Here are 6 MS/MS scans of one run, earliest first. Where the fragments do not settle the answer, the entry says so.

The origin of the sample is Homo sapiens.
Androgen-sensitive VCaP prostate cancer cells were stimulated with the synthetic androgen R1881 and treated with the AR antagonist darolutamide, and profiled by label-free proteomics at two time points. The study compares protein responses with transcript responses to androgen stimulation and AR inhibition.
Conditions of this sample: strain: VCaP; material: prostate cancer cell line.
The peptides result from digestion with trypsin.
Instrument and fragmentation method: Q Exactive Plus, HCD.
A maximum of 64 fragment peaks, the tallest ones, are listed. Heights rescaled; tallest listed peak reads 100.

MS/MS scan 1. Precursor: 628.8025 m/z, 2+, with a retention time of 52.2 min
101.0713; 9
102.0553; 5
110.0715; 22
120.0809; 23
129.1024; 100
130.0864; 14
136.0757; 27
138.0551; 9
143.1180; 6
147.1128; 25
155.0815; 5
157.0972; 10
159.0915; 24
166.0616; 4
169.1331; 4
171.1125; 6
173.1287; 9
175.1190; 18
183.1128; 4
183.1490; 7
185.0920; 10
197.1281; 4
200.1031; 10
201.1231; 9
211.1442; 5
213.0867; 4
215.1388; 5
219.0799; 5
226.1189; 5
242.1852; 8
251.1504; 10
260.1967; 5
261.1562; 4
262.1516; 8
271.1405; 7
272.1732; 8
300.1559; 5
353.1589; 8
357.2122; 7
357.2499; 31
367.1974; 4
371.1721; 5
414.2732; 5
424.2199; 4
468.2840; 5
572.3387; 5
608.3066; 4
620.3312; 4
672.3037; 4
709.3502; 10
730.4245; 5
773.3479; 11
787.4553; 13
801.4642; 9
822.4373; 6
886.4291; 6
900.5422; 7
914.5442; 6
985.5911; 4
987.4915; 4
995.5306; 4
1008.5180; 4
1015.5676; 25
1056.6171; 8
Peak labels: y1 +K 147.1128 | y3 +GG 261.1562 | y4 +Y 424.2199 | y6 +TM(+15.99) 672.3037 | y7 +T 773.3479 | y8 +I 886.4291 | b2 +PS 185.0920 | b3 +W 371.1721 | y1-18 129.1024 | y1-17 130.0864 | y6-64 608.3066 | y7-64 709.3502 | y8-64 822.4373 | y9-64 1008.5180 | b3-18 353.1589 | a2 157.0972 | imm Y 136.0757 | imm W 159.0915
Shortlist:
1. PSWITTM(+15.99)YGGK [confident]

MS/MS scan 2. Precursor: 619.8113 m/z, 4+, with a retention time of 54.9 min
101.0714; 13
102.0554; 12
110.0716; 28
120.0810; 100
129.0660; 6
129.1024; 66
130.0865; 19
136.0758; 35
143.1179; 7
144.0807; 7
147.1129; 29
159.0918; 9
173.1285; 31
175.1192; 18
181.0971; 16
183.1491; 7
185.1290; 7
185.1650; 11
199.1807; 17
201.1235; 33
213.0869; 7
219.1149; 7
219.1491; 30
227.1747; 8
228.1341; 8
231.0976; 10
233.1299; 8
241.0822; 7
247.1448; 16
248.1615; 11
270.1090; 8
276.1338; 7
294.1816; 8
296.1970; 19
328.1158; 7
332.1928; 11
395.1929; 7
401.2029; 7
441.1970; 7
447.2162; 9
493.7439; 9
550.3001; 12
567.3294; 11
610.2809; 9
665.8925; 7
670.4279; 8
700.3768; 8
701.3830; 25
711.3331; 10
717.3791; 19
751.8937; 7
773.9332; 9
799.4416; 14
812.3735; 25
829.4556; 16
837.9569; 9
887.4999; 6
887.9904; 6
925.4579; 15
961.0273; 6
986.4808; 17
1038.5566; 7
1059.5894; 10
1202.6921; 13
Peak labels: y1 +K 147.1129 | y2 +T 248.1615 | y6 717.3791 | y9 +PGD 986.4808 | y9(2+) 493.7439 | b5 567.3294 | y1-18 129.1024 | y1-17 130.0865 | b5-17 550.3001 | int. PGD 270.1090 | int. AFG 276.1338 | imm E 102.0554 | imm F 120.0810
Shortlist:
1. KLPNNPAFGFVSSEPGDPEKDTK with an M+2 precursor [tentative]

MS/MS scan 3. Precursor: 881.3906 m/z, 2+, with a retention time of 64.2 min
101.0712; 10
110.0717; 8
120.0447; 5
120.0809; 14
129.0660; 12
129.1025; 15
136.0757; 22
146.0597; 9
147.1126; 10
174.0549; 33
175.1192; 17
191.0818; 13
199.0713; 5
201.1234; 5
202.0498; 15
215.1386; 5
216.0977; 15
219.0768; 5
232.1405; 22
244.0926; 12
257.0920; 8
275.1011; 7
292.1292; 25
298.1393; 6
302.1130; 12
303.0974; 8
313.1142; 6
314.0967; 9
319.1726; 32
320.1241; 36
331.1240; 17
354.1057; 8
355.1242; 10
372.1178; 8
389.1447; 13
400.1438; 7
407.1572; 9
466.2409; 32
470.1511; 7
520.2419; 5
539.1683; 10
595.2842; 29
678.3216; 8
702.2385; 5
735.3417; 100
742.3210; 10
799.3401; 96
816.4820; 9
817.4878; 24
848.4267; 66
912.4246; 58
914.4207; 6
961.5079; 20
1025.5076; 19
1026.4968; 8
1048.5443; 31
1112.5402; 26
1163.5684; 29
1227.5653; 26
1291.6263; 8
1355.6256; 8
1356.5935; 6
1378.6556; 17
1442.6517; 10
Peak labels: y1 +R 175.1192 | y2 +G 232.1405 | y3 +S 319.1726 | y4 +F 466.2409 | y5 +E 595.2842 | y6 +M(+15.99) 742.3210 | y7 +G 799.3401 | y8 +L 912.4246 | y9 +L 1025.5076 | y10 +S 1112.5402 | y11 +D 1227.5653 | y12 +Q 1355.6256 | y12(2+) 678.3216 | y13 +S 1442.6517 | b2 +W(+31.99)T 320.1241 | b3 +S 407.1572 | y7-64 735.3417 | y8-64 848.4267 | y9-64 961.5079 | y10-64 1048.5443 | y11-64 1163.5684 | y12-64 1291.6263 | y13-64 1378.6556 | b2-18 302.1130 | b3-18 389.1447 | a1 191.0818 | a2 292.1292 | int. SL 201.1234 | int. SQ 216.0977 | int. QD 244.0926 | int. SQD-18 313.1142 | int. SQD 331.1240 | imm Q 101.0712 | imm F 120.0809
Shortlist:
1. W(+31.99)TSQDSLLGM(+15.99)EFSGR [fairly confident]

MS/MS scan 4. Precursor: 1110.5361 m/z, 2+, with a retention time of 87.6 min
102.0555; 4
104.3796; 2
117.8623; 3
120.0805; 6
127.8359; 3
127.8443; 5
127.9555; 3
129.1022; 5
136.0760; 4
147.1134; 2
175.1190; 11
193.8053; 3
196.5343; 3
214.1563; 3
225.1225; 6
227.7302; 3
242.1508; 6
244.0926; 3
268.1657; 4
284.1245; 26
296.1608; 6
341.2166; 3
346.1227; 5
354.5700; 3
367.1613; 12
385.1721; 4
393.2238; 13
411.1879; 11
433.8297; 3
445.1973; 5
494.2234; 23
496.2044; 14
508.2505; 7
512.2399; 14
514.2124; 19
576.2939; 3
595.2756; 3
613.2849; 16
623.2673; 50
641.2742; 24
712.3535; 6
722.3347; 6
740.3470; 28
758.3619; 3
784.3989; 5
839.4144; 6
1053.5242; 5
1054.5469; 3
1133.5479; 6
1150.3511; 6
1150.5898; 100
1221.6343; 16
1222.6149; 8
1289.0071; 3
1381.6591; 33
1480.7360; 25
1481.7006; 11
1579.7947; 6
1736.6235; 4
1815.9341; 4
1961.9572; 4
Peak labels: y1 +R 175.1190 | y3 +FA 393.2238 | y4 +D 508.2505 | y6 +YI 784.3989 | y10 1150.5898 | y11 +A 1221.6343 | y12 +C(+57.02) 1381.6591 | y13 +V 1480.7360 | y14 +V 1579.7947 | b2 +(+27.99)-VP 225.1225 | b3 +A 296.1608 | b4 +D 411.1879 | b5 +T 512.2399 | b6 +E 641.2742 | b7 +V 740.3470 | b8 +V 839.4144 | b5-18 494.2234 | b6-18 623.2673 | b7-18 722.3347 | a3 268.1657 | a6 613.2849 | a7 712.3535 | int. PAD 284.1245 | int. DTE 346.1227 | int. PADT 385.1721 | int. PADTE 514.2124 | imm E 102.0555 | imm F 120.0805 | imm Y 136.0760
Shortlist:
1. (+27.99)-VPADTEVVC(+57.02)APPTAYIDFAR [fairly confident]

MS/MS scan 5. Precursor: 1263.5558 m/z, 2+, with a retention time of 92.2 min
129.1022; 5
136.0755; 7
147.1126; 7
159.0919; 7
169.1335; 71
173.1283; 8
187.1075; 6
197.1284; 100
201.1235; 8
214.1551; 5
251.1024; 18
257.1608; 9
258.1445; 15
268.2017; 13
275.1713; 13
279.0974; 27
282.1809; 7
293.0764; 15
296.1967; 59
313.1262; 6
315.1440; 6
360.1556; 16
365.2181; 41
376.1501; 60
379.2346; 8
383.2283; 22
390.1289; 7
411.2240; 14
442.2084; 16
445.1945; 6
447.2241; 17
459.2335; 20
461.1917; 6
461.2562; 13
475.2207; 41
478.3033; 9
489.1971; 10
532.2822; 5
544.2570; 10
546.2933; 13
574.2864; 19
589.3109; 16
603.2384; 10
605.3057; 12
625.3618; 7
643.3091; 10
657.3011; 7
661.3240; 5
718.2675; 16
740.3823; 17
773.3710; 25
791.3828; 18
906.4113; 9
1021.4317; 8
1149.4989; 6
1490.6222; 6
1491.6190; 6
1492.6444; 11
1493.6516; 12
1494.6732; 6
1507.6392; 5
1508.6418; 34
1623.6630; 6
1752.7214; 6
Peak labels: y1 +K 147.1126 | y2 +Q 275.1713 | y3 +W 461.2562 | y4 +A 532.2822 | y5 +G 589.3109 | y6 +W(+15.99) 791.3828 | y7 +D 906.4113 | y8 +D 1021.4317 | y9 +Q 1149.4989 | y12 +PFD 1508.6418 | y13 +D 1623.6630 | y14 +E 1752.7214 | b2 +DY 279.0974 | b3 +P 376.1501 | b4 +V 475.2207 | b5 +V 574.2864 | b6 +S 661.3240 | y1-18 129.1022 | y2-18 257.1608 | y2-17 258.1445 | y12-18 1490.6222 | y12-17 1491.6190 | b6-18 643.3091 | a2 251.1024 | a4 447.2241 | a5 546.2933 | int. PVV 296.1967 | int. GAW 315.1440 | int. DPF 360.1556 | int. PVVS 383.2283 | int. SIED 445.1945 | int. EDPF 489.1971 | int. PFDQD 603.2384 | int. PFDQDD 718.2675 | imm Y 136.0755 | imm W 159.0919
Shortlist:
1. DYPVVSIEDPFDQDDW(+15.99)GAWQK [leaning]

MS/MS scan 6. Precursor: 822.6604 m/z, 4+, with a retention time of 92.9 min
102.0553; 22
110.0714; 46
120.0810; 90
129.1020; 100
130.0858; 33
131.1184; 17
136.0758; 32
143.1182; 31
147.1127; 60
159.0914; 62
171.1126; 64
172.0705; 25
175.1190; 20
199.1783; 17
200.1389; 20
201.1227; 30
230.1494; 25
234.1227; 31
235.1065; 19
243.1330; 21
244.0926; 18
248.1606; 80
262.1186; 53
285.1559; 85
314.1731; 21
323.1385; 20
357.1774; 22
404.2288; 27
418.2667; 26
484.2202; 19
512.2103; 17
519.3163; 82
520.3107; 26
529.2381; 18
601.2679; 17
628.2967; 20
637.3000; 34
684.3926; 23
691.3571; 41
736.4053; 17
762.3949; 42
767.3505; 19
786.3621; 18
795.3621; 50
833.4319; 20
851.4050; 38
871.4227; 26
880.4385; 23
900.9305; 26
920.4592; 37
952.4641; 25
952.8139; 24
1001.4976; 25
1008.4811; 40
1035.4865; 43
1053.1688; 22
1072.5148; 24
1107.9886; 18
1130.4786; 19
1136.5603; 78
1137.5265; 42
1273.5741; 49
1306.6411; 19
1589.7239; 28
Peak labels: y1 +K 147.1127 | y2 +T 248.1606 | y4 +GI 418.2667 | y5 +T 519.3163 | y7 +GD 691.3571 | y8 +A 762.3949 | y9 +A 833.4319 | y10 +S 920.4592 | y11 +D 1035.4865 | y12 +T 1136.5603 | y13(2+) +H 637.3000 | y16(2+) +IWE 851.4050 | y17(2+) +V 900.9305 | y26(3+) 952.4641 | y27(3+) +F 1001.4976 | b2 +LG 171.1126 | b3 +N 285.1559 | y1-18 129.1020 | y1-17 130.0858 | y2-18 230.1494 | y4-17(2+) 201.1227 | y13-18(2+) 628.2967 | y15-17(2+) 786.3621 | b5-17 529.2381 | a2 143.1182 | int. GN 172.0705 | int. NF-28 234.1227 | int. IE 243.1330 | int. QD 244.0926 | int. NF 262.1186 | int. LQD 357.1774 | imm E 102.0553 | imm H 110.0714 | imm F 120.0810 | imm W 159.0914
Shortlist:
1. LGNFNLQDIEKDVVIWEHTDSAAGDTGITK with an M+1 precursor [fairly confident]
2. LGNFN(+0.98)LQDIEKDVVIWEHTDSAAGDTGITK [doubtful]
A deamidated peptide is hard to tell from a heavier isotope of the unmodified one.